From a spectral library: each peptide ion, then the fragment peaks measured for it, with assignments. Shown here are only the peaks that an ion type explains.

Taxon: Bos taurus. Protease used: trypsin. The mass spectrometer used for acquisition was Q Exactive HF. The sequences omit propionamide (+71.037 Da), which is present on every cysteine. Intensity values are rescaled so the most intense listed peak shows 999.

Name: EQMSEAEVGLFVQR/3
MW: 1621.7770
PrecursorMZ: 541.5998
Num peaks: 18
120.081 475 Imm-F
143.118 221 internal GL-28
171.113 75 internal GL
175.119 261 y1
201.088 140 internal EA
240.098 229 b2-18
261.159 76 internal LF
303.177 154 y2
371.137 149 b3-18
389.147 84 b3
402.244 442 y3
532.285 86 y4-17
549.314 952 y4
662.396 251 y5
676.261 112 b6
719.420 999 y6
805.303 147 b7
818.488 227 y7
Assignment confidence: almost certain

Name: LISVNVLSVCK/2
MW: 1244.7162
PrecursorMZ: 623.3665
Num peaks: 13
86.097 999 Imm-L/I
129.102 286 y1-18
130.087 75 y1-17
147.113 119 y1
199.181 674 a2
201.124 111 internal IS
227.176 250 b2
296.195 89 b3-18
321.159 105 y2
507.257 143 y4
620.344 148 y5
833.453 137 y7
1019.558 378 y9
Assignment confidence: almost certain

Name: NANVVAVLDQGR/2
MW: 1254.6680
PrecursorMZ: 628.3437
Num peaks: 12
87.056 258 a1
101.071 242 Imm-Q
158.093 262 a2
175.119 273 y1
186.088 491 b2
300.129 377 b3
360.198 442 y3
399.201 270 b4
588.309 221 y5
687.377 339 y6
758.418 999 y7
857.483 787 y8
Assignment confidence: almost certain

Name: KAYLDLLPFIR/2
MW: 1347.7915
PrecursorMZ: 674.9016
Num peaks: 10
101.108 204 a1
120.081 999 Imm-F
136.076 773 Imm-Y
175.119 442 y1
200.139 334 b2
532.321 473 y4
758.493 291 y6
873.518 593 y7
986.609 455 y8
1220.706 522 y10
Assignment confidence: almost certain